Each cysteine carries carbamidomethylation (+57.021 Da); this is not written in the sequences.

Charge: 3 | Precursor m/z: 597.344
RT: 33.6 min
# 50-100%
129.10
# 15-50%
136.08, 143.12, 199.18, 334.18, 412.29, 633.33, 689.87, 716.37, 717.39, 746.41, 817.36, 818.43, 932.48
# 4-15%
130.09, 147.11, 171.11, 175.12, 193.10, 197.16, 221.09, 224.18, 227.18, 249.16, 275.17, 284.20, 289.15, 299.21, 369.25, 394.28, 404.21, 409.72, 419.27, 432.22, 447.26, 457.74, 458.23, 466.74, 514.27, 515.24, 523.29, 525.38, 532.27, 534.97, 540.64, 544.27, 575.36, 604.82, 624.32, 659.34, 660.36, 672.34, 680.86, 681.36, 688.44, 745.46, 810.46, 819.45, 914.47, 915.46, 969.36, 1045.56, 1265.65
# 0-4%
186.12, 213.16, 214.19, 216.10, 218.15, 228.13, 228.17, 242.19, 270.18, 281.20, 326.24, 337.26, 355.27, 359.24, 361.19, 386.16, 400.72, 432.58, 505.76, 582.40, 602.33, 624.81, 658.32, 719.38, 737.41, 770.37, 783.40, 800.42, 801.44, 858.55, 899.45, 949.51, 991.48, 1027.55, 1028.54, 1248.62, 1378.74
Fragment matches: 147.11 [y1 +K], 218.15 [y2 +A], 275.17 [y3 +G], 404.21 [y4 +E], 532.27 [y5 +Q], 660.36 [y6 +K], 717.39 [y7 +G], 818.43 [y8 +T], 409.72 [y8++], 932.48 [y9 +N], 466.74 [y9++], 1045.56 [y10 +I], 523.29 [y10++], 604.82 [y11++ +Y], 1265.65 [y12 +G], 633.33 [y12++], 1378.74 [y13 +L], 689.87 [y13++], 746.41 [y14++ +I], 810.46 [y15++ +K], 540.64 [y15+++], 171.11 [b1 +(ac)-K], 299.21 [b2 +K], 412.29 [b3 +I], 525.38 [b4 +L], 582.40 [b5 +G], 745.46 [b6 +Y], 858.55 [b7 +I], 129.10 [y1-H2O], 130.09 [y1-NH3], 515.24 [y5-NH3], 800.42 [y8-H2O], 400.72 [y8-H2O++], 914.47 [y9-H2O], 915.46 [y9-NH3], 457.74 [y9-H2O++], 458.23 [y9-NH3++], 1027.55 [y10-H2O], 1028.54 [y10-NH3], 1248.62 [y12-NH3], 624.32 [y12-H2O++], 624.81 [y12-NH3++], 680.86 [y13-H2O++], 681.36 [y13-NH3++], 737.41 [y14-H2O++], 281.20 [b2-H2O], 394.28 [b3-H2O], 143.12 [a1], 186.12 [internal GK], 193.10 [internal GY-CO], 199.18 [internal IL-CO], 214.19 [internal KI-CO], 216.10 [internal NT], 221.09 [internal GY], 227.18 [internal IL], 228.13 [internal IN], 242.19 [internal KI], 284.20 [internal ILG], 334.18 [internal LGY], 355.27 [internal KIL], 447.26 [internal ILGY], 136.08 [immonium Y]
Peptide candidates:
1. (ac)-KKILGYINTGKQEGAK (0.99)
PTMs: acetylation on the N-terminus
Share of listed intensity explained: 78%
Bonds covered: 15 of 15
Protein: Aldehyde dehydrogenase, mitochondrial (ALDH2, P05091)
Location: 368-383

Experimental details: The analysed material came from Homo sapiens. Ions fragmented via HCD.